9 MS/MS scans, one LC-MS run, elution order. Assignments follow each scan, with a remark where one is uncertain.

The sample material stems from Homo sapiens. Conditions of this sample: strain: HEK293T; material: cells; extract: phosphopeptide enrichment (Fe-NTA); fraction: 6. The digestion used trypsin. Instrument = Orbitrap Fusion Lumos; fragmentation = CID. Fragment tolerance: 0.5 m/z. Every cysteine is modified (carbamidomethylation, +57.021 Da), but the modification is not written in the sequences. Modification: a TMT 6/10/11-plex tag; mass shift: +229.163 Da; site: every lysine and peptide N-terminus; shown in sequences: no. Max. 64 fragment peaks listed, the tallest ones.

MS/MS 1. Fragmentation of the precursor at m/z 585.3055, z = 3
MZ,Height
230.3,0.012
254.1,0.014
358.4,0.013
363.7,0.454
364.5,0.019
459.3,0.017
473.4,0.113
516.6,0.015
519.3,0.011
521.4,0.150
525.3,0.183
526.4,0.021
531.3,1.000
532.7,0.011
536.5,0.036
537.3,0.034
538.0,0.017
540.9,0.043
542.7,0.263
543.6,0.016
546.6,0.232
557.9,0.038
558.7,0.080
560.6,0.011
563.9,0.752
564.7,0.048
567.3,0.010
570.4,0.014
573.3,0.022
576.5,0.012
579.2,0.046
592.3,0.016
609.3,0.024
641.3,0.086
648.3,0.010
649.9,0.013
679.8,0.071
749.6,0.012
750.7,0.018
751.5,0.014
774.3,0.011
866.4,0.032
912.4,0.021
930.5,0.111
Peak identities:
* 363.7 = y4²⁺
* 473.4 = y2
* 641.3 = b9²⁺ or b10-H3PO4²⁺
* 930.5 = b7-H3PO4
Proposed sequence: QTPM(+15.99)ASS(+79.97)PRPK
Confidence: 85%
Other candidates: QTPM(+15.99)AS(+79.97)SPRPK (confidence 10%)
Too few site-determining ions to place the modification firmly.
Formula: C66[13C]8H127N18[15N]2O24PS; Precursor neutral mass: 1752.895 Da

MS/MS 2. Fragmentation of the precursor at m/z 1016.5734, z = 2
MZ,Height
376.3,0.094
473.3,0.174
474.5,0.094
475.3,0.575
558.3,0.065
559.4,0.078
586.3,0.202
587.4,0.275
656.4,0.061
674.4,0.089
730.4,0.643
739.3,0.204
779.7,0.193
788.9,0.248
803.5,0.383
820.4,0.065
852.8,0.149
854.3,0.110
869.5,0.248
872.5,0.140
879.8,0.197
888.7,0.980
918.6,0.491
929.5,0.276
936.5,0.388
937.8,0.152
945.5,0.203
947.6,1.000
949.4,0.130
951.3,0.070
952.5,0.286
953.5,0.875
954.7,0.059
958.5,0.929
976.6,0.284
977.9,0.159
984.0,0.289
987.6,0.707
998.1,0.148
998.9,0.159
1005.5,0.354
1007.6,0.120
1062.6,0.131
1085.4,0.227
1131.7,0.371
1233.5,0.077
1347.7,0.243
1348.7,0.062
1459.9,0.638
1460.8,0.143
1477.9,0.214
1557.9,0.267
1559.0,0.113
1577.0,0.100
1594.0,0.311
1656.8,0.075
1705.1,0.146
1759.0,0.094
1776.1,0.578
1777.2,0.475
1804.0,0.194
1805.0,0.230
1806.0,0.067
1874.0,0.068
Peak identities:
* 376.3 = y1
* 475.3 = y2
* 559.4 = a1
* 587.4 = b1
* 656.4 = b2-H2O
* 674.4 = b2
* 730.4 = b7-H3PO4²⁺
* 803.5 = b3
* 872.5 = b4-H3PO4
* 947.6 = y4
* 952.5 = b4-H2O
* 953.5 = b4-NH3
* 954.7 = b4-NH3+i
* 987.6 = b5-H3PO4
* 1007.6 = prec-H2O²⁺
* 1062.6 = y5
* 1085.4 = b5
* 1131.7 = y6-H3PO4
* 1347.7 = y8-H3PO4
* 1348.7 = y8-H3PO4+i
* 1459.9 = b7-H3PO4
* 1460.8 = b7-H3PO4+i
* 1557.9 = b7
* 1656.8 = b8
Proposed sequence: KSES(+79.97)DKDVK
Confidence: 98%
Formula: C74[13C]16H155N16[15N]4O29P; Precursor neutral mass: 2031.132 Da

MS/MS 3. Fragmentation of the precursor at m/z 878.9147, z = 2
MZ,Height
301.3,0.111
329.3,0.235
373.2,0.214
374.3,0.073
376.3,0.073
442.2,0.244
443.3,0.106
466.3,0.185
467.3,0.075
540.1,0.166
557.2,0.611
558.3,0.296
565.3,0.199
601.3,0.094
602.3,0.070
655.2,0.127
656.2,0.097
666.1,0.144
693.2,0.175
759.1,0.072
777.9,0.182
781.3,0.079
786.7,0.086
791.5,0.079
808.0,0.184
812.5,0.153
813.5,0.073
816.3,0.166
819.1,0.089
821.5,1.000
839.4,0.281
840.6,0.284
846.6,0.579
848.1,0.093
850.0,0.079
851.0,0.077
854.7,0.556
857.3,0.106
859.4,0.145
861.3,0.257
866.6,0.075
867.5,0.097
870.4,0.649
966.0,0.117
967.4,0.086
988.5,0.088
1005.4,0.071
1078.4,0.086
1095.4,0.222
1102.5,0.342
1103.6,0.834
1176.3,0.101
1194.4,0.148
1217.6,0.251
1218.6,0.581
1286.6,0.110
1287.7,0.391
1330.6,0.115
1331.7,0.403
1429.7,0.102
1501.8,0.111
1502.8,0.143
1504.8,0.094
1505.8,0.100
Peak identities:
* 301.3 = a1
* 329.3 = b1
* 373.2 = y3
* 374.3 = y3+i
* 442.2 = y4-H3PO4
* 466.3 = b2
* 467.3 = b2+i
* 540.1 = y4
* 557.2 = y5-H3PO4
* 558.3 = y5-H3PO4+i
* 565.3 = b3
* 655.2 = y5
* 812.5 = a5
* 840.6 = b5
* 870.4 = prec-H2O²⁺
* 1102.5 = b7
* 1217.6 = b8
* 1286.6 = b9-H3PO4
* 1330.6 = y11-H3PO4
Proposed sequence: VHVQFFDDS(+79.97)PTR
Confidence: 98%
Formula: C73[13C]4H115N19[15N]O25P; Precursor neutral mass: 1755.815 Da

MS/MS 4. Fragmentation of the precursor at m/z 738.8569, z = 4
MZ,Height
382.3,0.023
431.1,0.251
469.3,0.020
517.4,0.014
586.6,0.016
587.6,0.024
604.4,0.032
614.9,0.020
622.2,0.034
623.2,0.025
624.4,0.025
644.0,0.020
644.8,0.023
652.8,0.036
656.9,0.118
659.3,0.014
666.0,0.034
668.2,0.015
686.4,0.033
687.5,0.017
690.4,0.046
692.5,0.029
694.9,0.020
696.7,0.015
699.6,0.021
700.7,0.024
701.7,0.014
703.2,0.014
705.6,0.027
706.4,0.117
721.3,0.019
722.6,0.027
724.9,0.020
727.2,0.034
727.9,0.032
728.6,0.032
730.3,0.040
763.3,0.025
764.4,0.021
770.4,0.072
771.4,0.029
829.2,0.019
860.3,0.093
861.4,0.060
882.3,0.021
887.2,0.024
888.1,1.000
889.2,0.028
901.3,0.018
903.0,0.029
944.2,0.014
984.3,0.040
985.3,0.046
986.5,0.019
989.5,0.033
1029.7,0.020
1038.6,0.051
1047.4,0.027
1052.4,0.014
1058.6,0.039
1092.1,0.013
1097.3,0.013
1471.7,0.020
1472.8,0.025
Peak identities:
* 382.3 = y7²⁺
* 431.1 = y8²⁺
* 763.3 = y7
* 770.4 = b6
* 771.4 = b6+i
* 860.3 = y8
* 861.4 = y8+i
Proposed sequence: ATLGPTPTT(+79.97)PPQPPDPSQPPPGPMQH
Confidence: 75%
Other candidates: ATLGPTPT(+79.97)TPPQPPDPSQPPPGPMQH (confidence 10%)
Too few site-determining ions to place the modification firmly.
Precursor neutral mass: 2951.398 Da

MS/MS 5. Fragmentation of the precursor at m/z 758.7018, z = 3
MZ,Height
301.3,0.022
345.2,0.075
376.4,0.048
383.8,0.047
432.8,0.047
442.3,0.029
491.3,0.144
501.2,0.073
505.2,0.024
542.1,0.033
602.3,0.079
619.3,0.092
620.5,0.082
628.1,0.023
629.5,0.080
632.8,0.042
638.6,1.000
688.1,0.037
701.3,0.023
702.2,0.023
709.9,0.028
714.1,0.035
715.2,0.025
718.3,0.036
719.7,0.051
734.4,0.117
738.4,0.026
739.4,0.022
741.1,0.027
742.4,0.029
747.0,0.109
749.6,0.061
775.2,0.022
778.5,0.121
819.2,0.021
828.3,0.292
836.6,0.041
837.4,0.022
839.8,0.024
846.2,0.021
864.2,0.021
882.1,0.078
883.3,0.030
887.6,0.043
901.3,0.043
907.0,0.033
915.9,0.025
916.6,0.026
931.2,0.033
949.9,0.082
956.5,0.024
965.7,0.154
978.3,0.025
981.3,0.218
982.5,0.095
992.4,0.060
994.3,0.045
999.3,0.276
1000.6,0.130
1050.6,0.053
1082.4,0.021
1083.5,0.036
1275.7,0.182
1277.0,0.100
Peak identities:
* 345.2 = y3
* 501.2 = y5
* 602.3 = y6
* 638.6 = y12²⁺
* 828.3 = b14-H2O²⁺ or b14-NH3²⁺
* 965.7 = b17²⁺
* 981.3 = b8-H2O
* 982.5 = b8-H2O+i
* 992.4 = y9
* 999.3 = b8
* 1050.6 = b19²⁺
* 1275.7 = y12
Proposed sequence: GSGS(+79.97)QSSVPSVDQFTGVGIR
Confidence: 40%
Other candidates: GSGSQS(+79.97)SVPSVDQFTGVGIR (confidence 40%); GS(+79.97)GSQSSVPSVDQFTGVGIR (confidence 15%)
Too few site-determining ions to place the modification firmly.
Precursor neutral mass: 2273.084 Da

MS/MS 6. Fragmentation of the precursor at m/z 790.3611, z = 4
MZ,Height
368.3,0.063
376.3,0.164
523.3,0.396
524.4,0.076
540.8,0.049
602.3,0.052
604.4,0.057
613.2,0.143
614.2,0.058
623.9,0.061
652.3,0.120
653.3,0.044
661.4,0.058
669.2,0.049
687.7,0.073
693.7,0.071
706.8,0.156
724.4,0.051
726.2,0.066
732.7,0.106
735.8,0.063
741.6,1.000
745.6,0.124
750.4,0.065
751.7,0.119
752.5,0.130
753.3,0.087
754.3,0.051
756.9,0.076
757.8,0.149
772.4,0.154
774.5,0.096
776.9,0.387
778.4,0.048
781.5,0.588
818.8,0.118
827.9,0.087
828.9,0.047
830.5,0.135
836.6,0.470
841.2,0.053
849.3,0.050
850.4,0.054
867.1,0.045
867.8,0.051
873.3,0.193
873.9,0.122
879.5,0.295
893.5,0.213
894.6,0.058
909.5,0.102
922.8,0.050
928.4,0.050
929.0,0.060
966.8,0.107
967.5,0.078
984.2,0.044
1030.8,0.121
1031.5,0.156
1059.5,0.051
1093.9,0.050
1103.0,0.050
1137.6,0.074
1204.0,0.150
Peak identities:
* 376.3 = y1
* 523.3 = y2
* 524.4 = y2+i
* 613.2 = b9-H3PO4²⁺
* 652.3 = y3
* 653.3 = y3+i
* 745.6 = b11-H2O²⁺
* 818.8 = b12-H2O²⁺
* 827.9 = b12²⁺
* 850.4 = y5-NH3
* 893.5 = b13²⁺
* 909.5 = y14-H2O²⁺ or y21³⁺
* 966.8 = b14²⁺
* 1030.8 = b15²⁺
* 1103.0 = b17²⁺
* 1204.0 = b19²⁺
Proposed sequence: FGHVDQENS(+79.97)PSFMFQGSSNTEFK
Confidence: 95%
Formula: C131[13C]8H203N32[15N]2O46PS; Precursor neutral mass: 3157.415 Da

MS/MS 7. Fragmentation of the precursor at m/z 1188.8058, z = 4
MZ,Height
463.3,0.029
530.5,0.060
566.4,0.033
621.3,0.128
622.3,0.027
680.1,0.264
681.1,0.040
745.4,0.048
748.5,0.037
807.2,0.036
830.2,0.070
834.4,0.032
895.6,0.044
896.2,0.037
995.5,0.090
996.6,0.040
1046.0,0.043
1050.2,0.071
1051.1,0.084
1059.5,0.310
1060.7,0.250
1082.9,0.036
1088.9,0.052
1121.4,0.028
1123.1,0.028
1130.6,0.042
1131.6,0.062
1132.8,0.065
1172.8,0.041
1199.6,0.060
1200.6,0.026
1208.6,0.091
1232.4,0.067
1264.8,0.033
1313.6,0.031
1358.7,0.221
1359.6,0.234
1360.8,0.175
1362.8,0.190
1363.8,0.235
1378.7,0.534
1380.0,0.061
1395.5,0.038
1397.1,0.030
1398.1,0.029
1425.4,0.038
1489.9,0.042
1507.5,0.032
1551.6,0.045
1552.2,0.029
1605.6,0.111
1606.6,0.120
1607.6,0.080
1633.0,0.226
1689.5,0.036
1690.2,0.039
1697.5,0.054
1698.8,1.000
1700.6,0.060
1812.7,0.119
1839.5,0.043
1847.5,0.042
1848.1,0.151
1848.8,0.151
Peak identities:
* 463.3 = y2
* 621.3 = y4
* 622.3 = y4+i
* 680.1 = y11²⁺
* 745.4 = y12²⁺
* 807.2 = b5
* 834.4 = y6
* 995.5 = b14²⁺
* 1051.1 = b7
* 1059.5 = y8
* 1060.7 = y8+i
* 1130.6 = y9
* 1358.7 = y11
* 1359.6 = y11+i
* 1362.8 = b22²⁺
* 1605.6 = b11
* 1606.6 = b11+i
* 1847.5 = b31²⁺
Proposed sequence: AFDEDEDDPY(+79.97)VPMRPGVATPLVSSSDYMPMAPQNVSASK
Confidence: 40%
Other candidates: AFDEDEDDPYVPMRPGVAT(+79.97)PLVSSSDYMPMAPQNVSASK (confidence 35%)
Too few site-determining ions to place the modification firmly.
Precursor neutral mass: 4751.194 Da

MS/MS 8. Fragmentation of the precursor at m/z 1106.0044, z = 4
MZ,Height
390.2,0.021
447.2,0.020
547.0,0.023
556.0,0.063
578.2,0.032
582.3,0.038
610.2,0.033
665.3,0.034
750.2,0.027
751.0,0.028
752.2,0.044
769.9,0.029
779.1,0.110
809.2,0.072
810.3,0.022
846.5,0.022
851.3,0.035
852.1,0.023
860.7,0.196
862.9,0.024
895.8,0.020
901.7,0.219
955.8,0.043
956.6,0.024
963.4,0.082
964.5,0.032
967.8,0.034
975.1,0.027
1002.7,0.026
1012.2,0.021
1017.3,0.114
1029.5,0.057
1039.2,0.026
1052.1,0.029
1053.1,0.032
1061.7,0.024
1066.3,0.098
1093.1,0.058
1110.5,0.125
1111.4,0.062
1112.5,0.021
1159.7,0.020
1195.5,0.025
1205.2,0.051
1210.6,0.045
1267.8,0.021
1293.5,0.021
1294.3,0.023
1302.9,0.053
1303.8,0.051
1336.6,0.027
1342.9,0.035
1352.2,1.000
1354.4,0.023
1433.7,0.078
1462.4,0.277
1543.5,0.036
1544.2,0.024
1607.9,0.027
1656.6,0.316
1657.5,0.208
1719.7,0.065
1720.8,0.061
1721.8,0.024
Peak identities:
* 578.2 = b3
* 665.3 = b4
* 779.1 = b13²⁺
* 809.2 = b6
* 810.3 = b6+i
* 860.7 = b14²⁺
* 901.7 = y21³⁺
* 963.4 = b8
* 964.5 = b8+i
* 1017.3 = y15²⁺
* 1066.3 = y25-H2O³⁺
* 1110.5 = b9
* 1111.4 = b9+i
* 1336.6 = b11
* 1656.6 = y26²⁺
* 1719.7 = b14
Proposed sequence: SNFSSGPGFPEYGYPADTVWPAMEQVSSRPT(+79.97)S(+79.97)PEK
Confidence: 35%
Other candidates: SNFSSGPGFPEYGYPADTVWPAMEQVS(+79.97)SRPTS(+79.97)PEK (confidence 30%); SNFSSGPGFPEYGYPADTVWPAMEQVSS(+79.97)RPTS(+79.97)PEK (confidence 10%)
Too few site-determining ions to place the modification firmly.
Precursor neutral mass: 4419.988 Da

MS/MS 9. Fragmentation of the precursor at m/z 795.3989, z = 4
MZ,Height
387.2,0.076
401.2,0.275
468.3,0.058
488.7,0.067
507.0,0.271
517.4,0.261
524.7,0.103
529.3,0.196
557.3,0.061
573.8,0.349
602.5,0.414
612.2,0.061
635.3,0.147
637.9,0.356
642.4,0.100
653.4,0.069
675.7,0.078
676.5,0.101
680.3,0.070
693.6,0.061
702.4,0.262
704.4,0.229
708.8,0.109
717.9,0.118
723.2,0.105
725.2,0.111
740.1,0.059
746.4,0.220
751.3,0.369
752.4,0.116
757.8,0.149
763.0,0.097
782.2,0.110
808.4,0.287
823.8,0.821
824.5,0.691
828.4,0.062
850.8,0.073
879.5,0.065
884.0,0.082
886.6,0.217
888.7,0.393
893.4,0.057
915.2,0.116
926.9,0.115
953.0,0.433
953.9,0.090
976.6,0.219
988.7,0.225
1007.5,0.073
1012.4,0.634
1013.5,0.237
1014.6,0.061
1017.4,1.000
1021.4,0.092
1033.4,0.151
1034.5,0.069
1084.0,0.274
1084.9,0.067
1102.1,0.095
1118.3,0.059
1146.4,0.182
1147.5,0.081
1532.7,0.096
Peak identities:
* 401.2 = y3
* 468.3 = b9-H3PO4²⁺
* 488.7 = b8²⁺
* 507.0 = y8²⁺
* 517.4 = b9²⁺
* 529.3 = y4
* 573.8 = b10²⁺
* 602.5 = b11²⁺
* 637.9 = b4 or b12²⁺
* 642.4 = y5
* 653.4 = b5-H3PO4
* 675.7 = y11²⁺
* 702.4 = b13²⁺
* 704.4 = y12²⁺
* 717.9 = b14-H3PO4²⁺
* 740.1 = y13²⁺
* 751.3 = b5
* 752.4 = b5+i
* 757.8 = b14-H2O²⁺
* 808.4 = b6
* 823.8 = y15²⁺
* 828.4 = y6
* 850.8 = b16²⁺
* 879.5 = y16-H2O²⁺
* 886.6 = b17²⁺
* 888.7 = y16²⁺
* 915.2 = b18²⁺ or y7
* 953.0 = y17²⁺
* 976.6 = b8
* 988.7 = y18²⁺
* 1012.4 = y8
* 1013.5 = y8+i
* 1017.4 = y19²⁺
* 1033.4 = b9
* 1034.5 = b9+i
* 1084.0 = b21²⁺ or b22-H3PO4²⁺
* 1102.1 = y21²⁺
* 1146.4 = b10
* 1147.5 = b10+i
* 1532.7 = b14
Proposed sequence: GSS(+79.97)PLGPAGLGAEEPAAGPQLPSWLQPER
Confidence: 80%
Other candidates: GS(+79.97)SPLGPAGLGAEEPAAGPQLPSWLQPER (confidence 20%)
Too few site-determining ions to place the modification firmly.
Precursor neutral mass: 3177.566 Da